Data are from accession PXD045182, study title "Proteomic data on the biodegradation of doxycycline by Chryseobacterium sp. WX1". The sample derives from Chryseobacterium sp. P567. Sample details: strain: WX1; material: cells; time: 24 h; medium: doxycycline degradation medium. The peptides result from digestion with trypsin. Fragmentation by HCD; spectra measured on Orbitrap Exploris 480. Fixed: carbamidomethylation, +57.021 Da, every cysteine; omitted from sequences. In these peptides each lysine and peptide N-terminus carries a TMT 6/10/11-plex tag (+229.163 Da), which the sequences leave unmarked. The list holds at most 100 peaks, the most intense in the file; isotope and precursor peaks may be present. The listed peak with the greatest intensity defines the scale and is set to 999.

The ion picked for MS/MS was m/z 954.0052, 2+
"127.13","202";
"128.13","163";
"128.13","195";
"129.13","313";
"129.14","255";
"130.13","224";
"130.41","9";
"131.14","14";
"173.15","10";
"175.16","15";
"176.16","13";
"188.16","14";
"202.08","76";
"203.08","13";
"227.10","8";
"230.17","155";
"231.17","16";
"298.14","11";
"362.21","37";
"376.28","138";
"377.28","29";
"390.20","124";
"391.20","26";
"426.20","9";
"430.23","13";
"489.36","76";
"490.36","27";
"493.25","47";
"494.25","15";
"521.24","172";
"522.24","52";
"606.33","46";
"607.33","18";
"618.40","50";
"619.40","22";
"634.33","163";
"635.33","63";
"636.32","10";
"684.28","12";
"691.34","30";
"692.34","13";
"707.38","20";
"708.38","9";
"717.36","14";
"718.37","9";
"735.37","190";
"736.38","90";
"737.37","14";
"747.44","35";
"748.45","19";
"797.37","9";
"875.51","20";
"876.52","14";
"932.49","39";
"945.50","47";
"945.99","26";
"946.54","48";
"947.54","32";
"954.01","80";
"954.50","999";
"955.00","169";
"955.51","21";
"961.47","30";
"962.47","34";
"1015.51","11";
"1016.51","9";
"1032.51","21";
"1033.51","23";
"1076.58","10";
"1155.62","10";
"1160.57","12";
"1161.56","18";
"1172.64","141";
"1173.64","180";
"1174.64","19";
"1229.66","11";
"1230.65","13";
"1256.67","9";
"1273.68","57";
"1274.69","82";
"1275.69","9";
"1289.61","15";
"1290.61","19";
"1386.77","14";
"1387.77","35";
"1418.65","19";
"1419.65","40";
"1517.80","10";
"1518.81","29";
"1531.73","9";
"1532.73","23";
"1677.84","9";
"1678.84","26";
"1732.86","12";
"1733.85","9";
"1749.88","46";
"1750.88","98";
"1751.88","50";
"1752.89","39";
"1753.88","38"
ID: CMITPEAQEEIK
Estimated probability: 0.99
Alternative assignments: none close
PTMs: only the fixed ones; Elemental formula: C76[13C]8H141N17[15N]2O26S2; Monoisotopic mass: 1905.9946 Da; Bonds covered: 10 of 11; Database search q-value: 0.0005; Order taken from the database: P5-E6
Interpreted peaks:
* 129.13 = tag reporter
* 129.14 = tag reporter
* 130.13 = tag reporter
* 127.13 = tag reporter
* 128.13 = tag reporter
* 735.37 = b(4)
* 1173.64 = y(8) isotope
* 521.24 = b(2)
* 634.33 = b(3)
* 128.13 = tag reporter
* 230.17 = cleaved tag
* 1172.64 = y(8)
* 376.28 = y(1)
* 390.20 = b(1)
* 736.38 = b(4) isotope
* 1274.69 = y(9) isotope
* 954.01 = parent²⁺
* 489.36 = y(2)
* 635.33 = b(3) isotope
* 1273.68 = y(9)
* 522.24 = b(2) isotope
* 618.40 = y(3)
* 946.54 = y(6)
* 945.50 = parent-NH3²⁺
* 493.25 = a(2)
* 606.33 = a(3)
* 362.21 = a(1)
* 747.44 = y(4)
* 962.47 = b(6) isotope
* 947.54 = y(6) isotope
* 961.47 = b(6)
* 377.28 = y(1) isotope
* 490.36 = y(2) isotope
* 945.99 = parent-NH3²⁺ isotope
* 391.20 = b(1) isotope
* 1033.51 = b(7) isotope
* 619.40 = y(3) isotope
* 1032.51 = b(7)
* 875.51 = y(5)
* 707.38 = a(4)
* 748.45 = y(4) isotope
* 1290.61 = b(9) isotope
* 1174.64 = y(8) 2nd isotope
* 1418.65 = b(10)
* 607.33 = a(3) isotope
* 231.17 = cleaved tag isotope
* 1289.61 = b(9)
* 494.25 = a(2) isotope
* 876.52 = y(5) isotope
* 1386.77 = y(10)
* 717.36 = b(4)-H2O
* 131.14 = tag reporter
* 684.28 = int(PEAQEE)
* 1160.57 = b(8)
* 298.14 = int(PEA)
* 1517.80 = y(11)
* 426.20 = int(PEAQ)
* 708.38 = a(4) isotope
* 1256.67 = y(9)-NH3
* 718.37 = b(4)-H2O isotope
* 1531.73 = b(11)
* 1275.69 = y(9) 2nd isotope
* 227.10 = int(PE)